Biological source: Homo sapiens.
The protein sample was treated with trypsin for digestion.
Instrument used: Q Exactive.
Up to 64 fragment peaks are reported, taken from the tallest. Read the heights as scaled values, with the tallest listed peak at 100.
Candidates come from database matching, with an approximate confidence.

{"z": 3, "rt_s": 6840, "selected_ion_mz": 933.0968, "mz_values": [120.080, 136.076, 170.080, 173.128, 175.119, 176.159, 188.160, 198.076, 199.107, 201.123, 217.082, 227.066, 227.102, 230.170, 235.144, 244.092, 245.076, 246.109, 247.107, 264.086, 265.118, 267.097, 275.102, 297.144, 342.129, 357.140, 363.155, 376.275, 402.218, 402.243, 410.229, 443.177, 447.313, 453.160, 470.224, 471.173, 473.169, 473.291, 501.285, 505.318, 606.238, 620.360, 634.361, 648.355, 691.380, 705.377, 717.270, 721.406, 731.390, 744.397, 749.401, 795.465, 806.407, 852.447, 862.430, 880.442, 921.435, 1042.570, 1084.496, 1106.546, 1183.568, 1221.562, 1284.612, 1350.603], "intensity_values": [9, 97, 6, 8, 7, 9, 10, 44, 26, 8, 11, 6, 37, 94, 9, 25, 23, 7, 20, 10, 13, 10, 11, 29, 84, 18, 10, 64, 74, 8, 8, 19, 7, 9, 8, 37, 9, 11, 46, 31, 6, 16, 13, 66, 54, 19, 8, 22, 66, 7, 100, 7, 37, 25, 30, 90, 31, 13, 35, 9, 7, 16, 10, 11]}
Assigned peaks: 749.401 b5 | 136.076 Imm-Y | 230.170 cleaved tag | 880.442 b6 | 342.129 PED internal | 402.218 b2 | 648.355 b4 | 731.390 b5-H2O | 376.275 y1 | 691.380 y4 | 501.285 b3 | 806.407 y5 | 227.102 PE internal | 471.173 PEDE internal | 1084.496 y7 | 505.318 y2 | 921.435 y6 | 862.430 b6-H2O | 199.107 PE-CO internal | 852.447 a6 | 245.076 ED internal | 721.406 a5 | 247.107 YT-H2O internal | 1221.562 b9 | 620.360 a4 | 634.361 y3 | 265.118 YT internal | 473.291 a3 | 1350.603 b10 | 217.082 ED-CO internal | 1284.612 y9 | 1106.546 b8 | 120.080 Imm-F | 473.169 MPED internal | 173.128 TV-CO internal | 201.123 TV internal | 1183.568 y8 | 227.066 ED-H2O internal
Possible sequences:
1. (tmt)-GDVFTMPEDEYTVYDDGEEK(tmt) (99%)
Modifications: a TMT 6/10/11-plex tag on the N-terminus and a TMT 6/10/11-plex tag on K20; Calculated monoisotopic mass: 2796.2730 Da; Error: -1.6 ppm; Cleavages seen: 17 of 19; Protein: Vitronectin (VTN, P04004); Location: 65-84; Precursor neutral mass: 2796.269 Da; Order taken from the database: G1-D2, P7-E8